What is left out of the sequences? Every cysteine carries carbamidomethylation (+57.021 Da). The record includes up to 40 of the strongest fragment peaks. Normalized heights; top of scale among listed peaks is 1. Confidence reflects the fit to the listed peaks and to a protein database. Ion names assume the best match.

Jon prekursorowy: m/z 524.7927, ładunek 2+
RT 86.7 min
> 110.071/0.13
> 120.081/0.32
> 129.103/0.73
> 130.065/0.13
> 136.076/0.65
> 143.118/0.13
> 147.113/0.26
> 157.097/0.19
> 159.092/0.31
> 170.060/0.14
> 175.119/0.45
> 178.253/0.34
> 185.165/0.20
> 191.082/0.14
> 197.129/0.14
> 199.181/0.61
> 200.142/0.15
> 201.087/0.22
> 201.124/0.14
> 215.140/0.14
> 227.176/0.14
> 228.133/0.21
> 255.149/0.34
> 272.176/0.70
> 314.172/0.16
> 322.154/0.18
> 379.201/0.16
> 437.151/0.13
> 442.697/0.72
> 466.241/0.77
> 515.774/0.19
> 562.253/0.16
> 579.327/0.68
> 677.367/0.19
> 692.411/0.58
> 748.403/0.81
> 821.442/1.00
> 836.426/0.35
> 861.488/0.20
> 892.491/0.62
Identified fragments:
175.119 → y1 +R
466.241 → y4 +GFS
579.327 → y5 +L
692.411 → y6 +L
892.491 → y8 +AE
157.097 → b2 +GV
228.133 → b3 +A
129.103 → a2
200.142 → a3
199.181 → internal-LL-28
201.087 → internal-AE
227.176 → internal-LL
314.172 → internal-AEL
120.081 → imm. F
Possible sequences:
1) GVAELLGFSR, firm, 99%
Modifications: none
Elemental formula: C47H77N13O14
Precursor mass error: -0.4 ppm
Matched intensity: 42%
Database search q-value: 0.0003

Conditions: Taxonomy: Moorella thermoacetica ATCC 39073. Sample details: strain: ATCC 39073. Proteins were subjected to digestion with trypsin. Fragment spectra were generated by HCD and measured on Orbitrap Fusion Lumos.